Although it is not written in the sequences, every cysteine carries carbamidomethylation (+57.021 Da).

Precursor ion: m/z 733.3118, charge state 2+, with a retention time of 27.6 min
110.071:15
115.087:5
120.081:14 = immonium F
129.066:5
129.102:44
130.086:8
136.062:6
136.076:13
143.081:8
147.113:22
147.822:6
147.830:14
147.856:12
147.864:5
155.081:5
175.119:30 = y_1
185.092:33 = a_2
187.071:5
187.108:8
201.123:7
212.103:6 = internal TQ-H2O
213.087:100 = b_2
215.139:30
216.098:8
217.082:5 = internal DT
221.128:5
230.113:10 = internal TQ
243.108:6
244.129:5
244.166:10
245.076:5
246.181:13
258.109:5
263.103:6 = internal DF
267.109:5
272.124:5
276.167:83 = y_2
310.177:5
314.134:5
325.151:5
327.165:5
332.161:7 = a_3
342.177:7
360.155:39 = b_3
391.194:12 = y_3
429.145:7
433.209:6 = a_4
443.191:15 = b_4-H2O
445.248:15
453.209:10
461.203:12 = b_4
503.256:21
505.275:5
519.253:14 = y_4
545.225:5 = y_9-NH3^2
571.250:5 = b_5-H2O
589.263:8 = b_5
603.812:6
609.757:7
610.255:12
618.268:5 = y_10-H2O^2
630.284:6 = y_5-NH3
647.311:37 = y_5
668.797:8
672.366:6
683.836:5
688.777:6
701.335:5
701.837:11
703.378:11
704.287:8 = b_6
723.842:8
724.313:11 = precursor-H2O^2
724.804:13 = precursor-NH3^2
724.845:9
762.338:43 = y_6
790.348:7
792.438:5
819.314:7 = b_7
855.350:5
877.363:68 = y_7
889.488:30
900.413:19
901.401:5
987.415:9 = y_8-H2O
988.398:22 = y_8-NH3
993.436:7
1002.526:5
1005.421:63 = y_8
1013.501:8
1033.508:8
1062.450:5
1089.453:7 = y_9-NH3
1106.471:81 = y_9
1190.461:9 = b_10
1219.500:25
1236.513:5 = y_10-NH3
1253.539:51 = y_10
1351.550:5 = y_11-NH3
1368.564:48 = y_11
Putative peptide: PDFTQDDQQDTR
Conf.: high
Chemical formula: C59H88N18O26 | Explained intensity: 61% | Backbone bonds with an ion: 11 of 11 | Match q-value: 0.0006 | Taxon: Mus musculus

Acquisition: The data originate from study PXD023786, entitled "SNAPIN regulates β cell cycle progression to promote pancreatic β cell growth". Sample source (organism): Mus musculus. Recorded for this sample: strain: Min6; material: pancreatic beta cell line cells; treatment: anti-Flag pull-down; extract: Flag immunoprecipitation eluate. For digestion, trypsin was used. Recorded with HCD fragmentation (instrument: Orbitrap Fusion Lumos).